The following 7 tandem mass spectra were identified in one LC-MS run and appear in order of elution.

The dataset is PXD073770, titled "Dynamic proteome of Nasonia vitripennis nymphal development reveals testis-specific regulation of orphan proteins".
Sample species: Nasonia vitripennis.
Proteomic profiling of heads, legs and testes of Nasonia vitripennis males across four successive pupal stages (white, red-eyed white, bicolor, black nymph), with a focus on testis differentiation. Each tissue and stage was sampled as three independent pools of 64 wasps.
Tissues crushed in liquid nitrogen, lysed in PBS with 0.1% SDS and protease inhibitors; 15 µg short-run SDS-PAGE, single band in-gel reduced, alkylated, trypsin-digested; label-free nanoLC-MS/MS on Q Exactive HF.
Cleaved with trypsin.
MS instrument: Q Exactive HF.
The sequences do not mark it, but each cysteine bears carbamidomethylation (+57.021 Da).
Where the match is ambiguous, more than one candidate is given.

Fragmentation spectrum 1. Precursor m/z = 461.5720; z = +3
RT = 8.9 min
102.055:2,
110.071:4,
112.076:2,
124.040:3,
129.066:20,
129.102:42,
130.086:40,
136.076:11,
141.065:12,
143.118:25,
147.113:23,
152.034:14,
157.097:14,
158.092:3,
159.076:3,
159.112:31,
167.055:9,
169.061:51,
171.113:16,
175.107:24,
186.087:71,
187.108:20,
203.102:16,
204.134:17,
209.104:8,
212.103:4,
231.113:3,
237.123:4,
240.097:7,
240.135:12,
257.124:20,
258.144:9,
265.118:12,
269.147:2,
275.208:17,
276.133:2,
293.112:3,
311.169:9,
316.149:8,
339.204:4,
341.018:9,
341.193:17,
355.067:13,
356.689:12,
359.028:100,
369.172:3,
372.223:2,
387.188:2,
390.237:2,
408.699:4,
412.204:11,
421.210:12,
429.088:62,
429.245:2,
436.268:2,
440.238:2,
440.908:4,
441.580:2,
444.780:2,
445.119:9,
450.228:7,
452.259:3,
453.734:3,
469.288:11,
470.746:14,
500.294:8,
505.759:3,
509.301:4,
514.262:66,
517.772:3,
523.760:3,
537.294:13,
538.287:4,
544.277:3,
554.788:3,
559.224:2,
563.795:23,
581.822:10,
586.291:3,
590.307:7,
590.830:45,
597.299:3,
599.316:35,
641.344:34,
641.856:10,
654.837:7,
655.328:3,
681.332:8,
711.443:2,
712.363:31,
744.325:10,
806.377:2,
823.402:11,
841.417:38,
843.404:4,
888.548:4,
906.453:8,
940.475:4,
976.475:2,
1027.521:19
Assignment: GQAVSVEAGDKHGK - 0.99
Intensity explained: 51%
Backbone bonds with an ion: 10 of 13
Precursor neutral mass: 1381.694 Da
Residues whose order the peaks leave open: G1-Q2, A8-D10
What each peak is: y1 +K (147.11); y2 +G (204.13); y3 +H (341.19); y4 +K (469.29); y7^2 +AGD (356.69); y8 +E (841.42); y8^2 (421.21); y9 +V (940.48); y9^2 (470.75); y10 +S (1027.52); y10^2 (514.26); y11^2 +V (563.80); y12^2 +A (599.32); b2 +GQ (186.09); b3 +A (257.12); y1-H2O (129.10); y1-NH3 (130.09); y2-NH3 (187.11); y4-NH3 (452.26); y8-H2O (823.40); y8-H2O^2 (412.20); y11-H2O^2 (554.79); y12-H2O^2 (590.31); y13-NH3^2 (654.84); b2-NH3 (169.06); b3-NH3 (240.10); a2 (158.09); internal AG (129.07); internal AV-CO (143.12); internal AV (171.11); internal AVS-H2O (240.14); internal AVS (258.14); internal SVE (316.15); internal SVEA (387.19); Imm-E (102.06); Imm-H (110.07)

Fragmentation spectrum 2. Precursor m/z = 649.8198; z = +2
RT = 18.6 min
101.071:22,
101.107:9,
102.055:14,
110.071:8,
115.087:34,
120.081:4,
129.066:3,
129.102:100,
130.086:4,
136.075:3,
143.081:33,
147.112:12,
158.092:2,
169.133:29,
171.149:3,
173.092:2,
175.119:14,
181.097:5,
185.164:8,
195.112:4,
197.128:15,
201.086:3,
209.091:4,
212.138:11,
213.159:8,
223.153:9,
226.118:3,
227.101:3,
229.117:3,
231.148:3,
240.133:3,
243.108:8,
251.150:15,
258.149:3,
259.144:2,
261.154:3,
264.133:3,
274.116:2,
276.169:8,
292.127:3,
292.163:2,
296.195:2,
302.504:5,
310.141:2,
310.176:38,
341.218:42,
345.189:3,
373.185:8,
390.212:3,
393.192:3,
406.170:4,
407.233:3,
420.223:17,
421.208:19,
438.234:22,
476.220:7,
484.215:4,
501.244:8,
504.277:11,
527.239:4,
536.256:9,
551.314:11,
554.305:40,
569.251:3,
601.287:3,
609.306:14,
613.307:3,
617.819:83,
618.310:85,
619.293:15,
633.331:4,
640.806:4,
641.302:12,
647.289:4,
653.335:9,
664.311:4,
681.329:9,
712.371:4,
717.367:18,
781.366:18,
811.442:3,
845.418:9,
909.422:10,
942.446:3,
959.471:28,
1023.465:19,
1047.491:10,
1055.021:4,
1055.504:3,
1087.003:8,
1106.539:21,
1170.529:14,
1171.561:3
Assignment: KFNQYPQAM[Oxidation]R - 0.99
Intensity explained: 42%
Backbone bonds with an ion: 7 of 9
Precursor neutral mass: 1297.625 Da
Residues whose order the peaks leave open: P6-Q7, A8-M9
What each peak is: y1 +R (175.12); y3 +AM[Oxidation] (393.19); y5 +PQ (618.31); y6 +Y (781.37); y7 +Q (909.42); y8 +N (1023.47); y9 +F (1170.53); b2 +KF (276.17); b3 +N (390.21); b5 +QY (681.33); y1-NH3 (158.09); y5-CH4SO (554.31); y6-CH4SO (717.37); y7-CH4SO (845.42); y9-CH4SO (1106.54); b2-NH3 (259.14); b3-NH3 (373.19); b4-NH3 (501.24); b5-NH3 (664.31); b8-H2O (959.47); a1 (101.11); a5 (653.34); precursor-CH4SO^2 (617.82); precursor-H2O^2 (640.81); precursor-NH3^2 (641.30); internal NQY (406.17); Imm-Q (101.07); Imm-F (120.08); Imm-Y (136.08)

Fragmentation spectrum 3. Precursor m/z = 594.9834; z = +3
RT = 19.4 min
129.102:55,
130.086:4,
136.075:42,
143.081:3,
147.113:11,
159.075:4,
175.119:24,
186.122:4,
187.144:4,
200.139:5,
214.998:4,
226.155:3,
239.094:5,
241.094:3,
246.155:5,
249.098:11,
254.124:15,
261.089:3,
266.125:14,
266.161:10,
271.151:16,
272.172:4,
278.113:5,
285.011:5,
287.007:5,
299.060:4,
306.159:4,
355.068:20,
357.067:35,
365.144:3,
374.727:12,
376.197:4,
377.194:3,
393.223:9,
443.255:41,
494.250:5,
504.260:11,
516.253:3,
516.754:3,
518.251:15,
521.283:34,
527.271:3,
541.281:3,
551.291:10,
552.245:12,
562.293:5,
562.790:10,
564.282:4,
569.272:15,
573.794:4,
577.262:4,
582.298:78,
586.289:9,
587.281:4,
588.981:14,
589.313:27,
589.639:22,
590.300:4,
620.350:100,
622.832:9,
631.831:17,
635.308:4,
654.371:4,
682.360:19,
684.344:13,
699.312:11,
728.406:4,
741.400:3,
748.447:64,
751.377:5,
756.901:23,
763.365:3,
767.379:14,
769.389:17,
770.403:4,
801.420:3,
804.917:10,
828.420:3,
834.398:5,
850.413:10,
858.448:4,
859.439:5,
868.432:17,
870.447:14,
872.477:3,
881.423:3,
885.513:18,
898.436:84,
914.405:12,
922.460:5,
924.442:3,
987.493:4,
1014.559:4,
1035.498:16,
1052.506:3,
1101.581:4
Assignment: NRPSGGISEHKVQFAR - 0.99
Intensity explained: 63%
Backbone bonds with an ion: 11 of 15
Precursor neutral mass: 1781.928 Da
Residues whose order the peaks leave open: N1-R2, P3-G6
What each peak is: y1 +R (175.12); y2 +A (246.16); y3 +F (393.22); y4 +Q (521.28); y5 +V (620.35); y6 +K (748.45); y6^2 (374.73); y7 +H (885.51); y7^2 (443.26); y8 +E (1014.56); y9 +S (1101.58); y9^2 (551.29); y14^2 (756.90); b2 +NR (271.15); b6 (569.27); b7 +I (682.36); b8 +S (769.39); b9 +E (898.44); b10 +H (1035.50); b10^2 (518.25); b11^2 +K (582.30); b12^2 +V (631.83); b15^2 +QFA (804.92); y3-NH3 (376.20); y4-NH3 (504.26); b2-NH3 (254.12); b5-H2O (494.25); b6-NH3 (552.25); b8-H2O (751.38); b9-NH3 (881.42); b11-NH3^2 (573.79); b12-H2O^2 (622.83); a6 (541.28); a7 (654.37); a8 (741.40); a9 (870.45); precursor-H2O^3 (588.98); precursor-NH3^3 (589.31); internal HK (266.16)

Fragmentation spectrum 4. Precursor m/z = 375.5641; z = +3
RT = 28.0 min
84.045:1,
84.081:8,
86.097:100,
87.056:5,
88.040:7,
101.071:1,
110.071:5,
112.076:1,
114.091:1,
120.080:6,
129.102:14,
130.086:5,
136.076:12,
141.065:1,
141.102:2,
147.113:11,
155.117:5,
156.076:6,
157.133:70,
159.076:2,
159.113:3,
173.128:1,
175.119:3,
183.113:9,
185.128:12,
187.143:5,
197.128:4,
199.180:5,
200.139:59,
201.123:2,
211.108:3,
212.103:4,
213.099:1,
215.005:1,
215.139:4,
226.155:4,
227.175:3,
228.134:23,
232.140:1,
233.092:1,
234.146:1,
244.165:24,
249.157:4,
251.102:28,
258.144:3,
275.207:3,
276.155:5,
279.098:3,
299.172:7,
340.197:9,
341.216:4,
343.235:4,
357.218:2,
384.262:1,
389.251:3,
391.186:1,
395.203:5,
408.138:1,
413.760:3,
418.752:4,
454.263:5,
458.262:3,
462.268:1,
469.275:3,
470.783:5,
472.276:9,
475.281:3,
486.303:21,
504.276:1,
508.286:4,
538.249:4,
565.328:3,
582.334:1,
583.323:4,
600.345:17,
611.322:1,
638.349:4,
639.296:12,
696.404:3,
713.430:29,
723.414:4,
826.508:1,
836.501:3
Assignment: AINIINPNKK - 0.99
Intensity explained: 65%
Backbone bonds with an ion: 8 of 9
Precursor neutral mass: 1123.670 Da
Residues whose order the peaks leave open: A1-I2
What each peak is: y1 +K (147.11); y2 +K (275.21); y3 +N (389.25); y4 +P (486.30); y5 +N (600.35); y6 +I (713.43); y6^2 (357.22); y7 +I (826.51); y7^2 (413.76); y8^2 +N (470.78); b2 +AI (185.13); b3 +N (299.17); y1-H2O (129.10); y1-NH3 (130.09); y4-NH3 (469.28); y5-NH3 (583.32); y6-NH3 (696.40); y8-NH3^2 (462.27); a2 (157.13); internal II-CO (199.18); internal IN-CO (200.14); internal NP (212.10); internal II (227.18); internal IN (228.13); internal PNK (340.20); internal INI (341.22); Imm-K-NH3 (84.08); Imm-L/I (86.10); Imm-N (87.06)

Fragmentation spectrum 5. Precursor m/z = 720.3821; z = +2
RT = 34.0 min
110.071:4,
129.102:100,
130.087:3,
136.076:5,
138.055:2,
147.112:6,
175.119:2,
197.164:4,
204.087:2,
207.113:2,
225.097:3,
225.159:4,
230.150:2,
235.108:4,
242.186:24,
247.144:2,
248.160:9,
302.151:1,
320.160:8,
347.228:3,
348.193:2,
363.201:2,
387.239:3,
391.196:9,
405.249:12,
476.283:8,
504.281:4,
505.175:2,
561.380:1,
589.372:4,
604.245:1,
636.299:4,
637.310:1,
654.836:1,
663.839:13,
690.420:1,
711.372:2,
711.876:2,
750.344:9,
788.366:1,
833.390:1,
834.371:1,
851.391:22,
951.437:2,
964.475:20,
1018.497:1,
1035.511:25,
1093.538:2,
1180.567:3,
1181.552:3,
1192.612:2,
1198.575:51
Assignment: LKYALTNCEVTK - 0.99
Intensity explained: 82%
Backbone bonds with an ion: 10 of 11
Precursor neutral mass: 1438.750 Da
Residues whose order the peaks leave open: C8-E9
What each peak is: y1 +K (147.11); y2 +T (248.16); y3 +V (347.23); y5 +CE (636.30); y6 +N (750.34); y7 +T (851.39); y9 +AL (1035.51); y10 +Y (1198.58); y11^2 +K (663.84); b2 +LK (242.19); b3 +Y (405.25); b4 +A (476.28); b5 +L (589.37); b6 +T (690.42); b9 +NCE (1093.54); b10 +V (1192.61); y1-H2O (129.10); y1-NH3 (130.09); y2-H2O (230.15); y7-NH3 (834.37); y10-H2O (1180.57); y10-NH3 (1181.55); y11-H2O^2 (654.84); b2-NH3 (225.16); b3-H2O (387.24); precursor-H2O^2 (711.37); internal YA-CO (207.11); internal YA (235.11); internal YAL (348.19); internal KYA (363.20); Imm-Y (136.08); precursor-H2O^2 M+1 (711.88)

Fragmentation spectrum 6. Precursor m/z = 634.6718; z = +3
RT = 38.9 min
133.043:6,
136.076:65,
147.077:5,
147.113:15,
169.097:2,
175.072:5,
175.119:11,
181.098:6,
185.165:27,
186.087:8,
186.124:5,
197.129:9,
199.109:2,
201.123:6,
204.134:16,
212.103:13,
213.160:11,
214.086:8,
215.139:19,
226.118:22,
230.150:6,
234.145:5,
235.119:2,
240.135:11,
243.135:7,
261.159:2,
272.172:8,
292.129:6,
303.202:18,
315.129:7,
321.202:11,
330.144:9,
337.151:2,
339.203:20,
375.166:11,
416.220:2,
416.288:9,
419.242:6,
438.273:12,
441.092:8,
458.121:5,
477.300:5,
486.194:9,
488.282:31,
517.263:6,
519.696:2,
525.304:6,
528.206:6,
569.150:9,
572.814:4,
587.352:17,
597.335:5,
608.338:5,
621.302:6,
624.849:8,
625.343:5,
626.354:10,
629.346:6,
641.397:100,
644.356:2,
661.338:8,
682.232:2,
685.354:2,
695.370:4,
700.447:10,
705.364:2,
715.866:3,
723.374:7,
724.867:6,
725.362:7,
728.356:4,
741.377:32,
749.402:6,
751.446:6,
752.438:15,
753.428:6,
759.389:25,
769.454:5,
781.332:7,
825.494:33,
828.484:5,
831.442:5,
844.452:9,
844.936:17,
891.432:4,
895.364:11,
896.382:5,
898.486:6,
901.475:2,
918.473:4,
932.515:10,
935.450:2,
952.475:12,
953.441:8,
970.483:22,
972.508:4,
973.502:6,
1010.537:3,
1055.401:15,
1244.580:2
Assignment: ELTKATDPNYQPQIVGK - 0.99
Intensity explained: 48%
Backbone bonds with an ion: 11 of 16
Precursor neutral mass: 1900.994 Da
Residues whose order the peaks leave open: E1-L2, T3-K4, A5-T6, P8-N9, P12-Q13
What each peak is: y1 +K (147.11); y2 +G (204.13); y3 +V (303.20); y4 +I (416.29); y6 +PQ (641.40); y6^2 (321.20); y7 +Q (769.45); y8 +Y (932.52); y13^2 (715.87); b2 +EL (243.14); b6 (644.36); b7 +D (759.39); b9 +PN (970.48); y2-H2O (186.12); b5-H2O (525.30); b6-H2O (626.35); b7-H2O (741.38); b9-H2O (952.48); b11-NH3 (1244.58); a2 (215.14); internal PN (212.10); internal QP (226.12); internal TK (230.15); internal YQ (292.13); internal PQI (339.20); internal PNY (375.17); internal PQIV (438.27); Imm-Y (136.08)
Probably co-isolated: VLCNCSDFPR/2 at m/z 634.28, with y1 (175.12); b2 (213.16); y2 (272.17); y3 (419.24); y5 (621.30); y6 (781.33); y8 (1055.40)

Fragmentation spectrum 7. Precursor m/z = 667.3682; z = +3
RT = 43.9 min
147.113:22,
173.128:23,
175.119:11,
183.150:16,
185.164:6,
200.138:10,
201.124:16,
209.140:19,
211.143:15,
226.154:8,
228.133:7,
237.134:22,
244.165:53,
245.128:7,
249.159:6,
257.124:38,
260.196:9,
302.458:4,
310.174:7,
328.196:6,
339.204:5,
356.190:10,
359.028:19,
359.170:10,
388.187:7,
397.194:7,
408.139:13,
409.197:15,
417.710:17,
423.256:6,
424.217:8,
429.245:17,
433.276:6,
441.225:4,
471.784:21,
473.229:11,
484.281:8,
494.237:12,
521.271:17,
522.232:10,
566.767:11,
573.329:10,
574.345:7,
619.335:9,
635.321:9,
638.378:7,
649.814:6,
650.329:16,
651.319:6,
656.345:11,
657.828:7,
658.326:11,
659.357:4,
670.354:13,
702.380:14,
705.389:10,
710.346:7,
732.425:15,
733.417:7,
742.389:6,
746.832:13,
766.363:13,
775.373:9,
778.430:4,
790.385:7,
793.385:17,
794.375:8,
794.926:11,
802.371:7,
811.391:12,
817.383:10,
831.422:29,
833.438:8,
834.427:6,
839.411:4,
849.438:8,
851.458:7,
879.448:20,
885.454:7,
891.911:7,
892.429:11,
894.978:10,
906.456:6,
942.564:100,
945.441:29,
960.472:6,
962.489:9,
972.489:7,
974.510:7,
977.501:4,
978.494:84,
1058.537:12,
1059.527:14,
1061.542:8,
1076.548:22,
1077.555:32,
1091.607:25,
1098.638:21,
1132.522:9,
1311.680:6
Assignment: KQGGLGEM[Oxidation]QIPLLADKSAK - 0.99
Intensity explained: 24%
Backbone bonds with an ion: 10 of 18
Precursor neutral mass: 1999.083 Da
Residues whose order the peaks leave open: K1-L5, G6-E7, A14-D15, K16-A18
What each peak is: y1 +K (147.11); y4 +KSA (433.28); y6 +AD (619.34); y6^2 (310.17); y7 +L (732.43); y8^2 +L (423.26); y9 +P (942.56); y9^2 (471.78); b5 (484.28); b7 +GE (670.35); b8 +M[Oxidation] (817.38); b8^2 (409.20); b9 +Q (945.44); b9^2 (473.23); b10 +I (1058.54); y2-H2O (200.14); y2-NH3 (201.12); internal GGL (228.13); internal QIP (339.20)
Probably co-isolated: GAQVFEETPVTR/2 at m/z 667.34, with y1 (175.12); b3 (257.12); b4 (356.19); y6 (702.38); y7 (831.42); y8 (978.49); y9 (1077.56)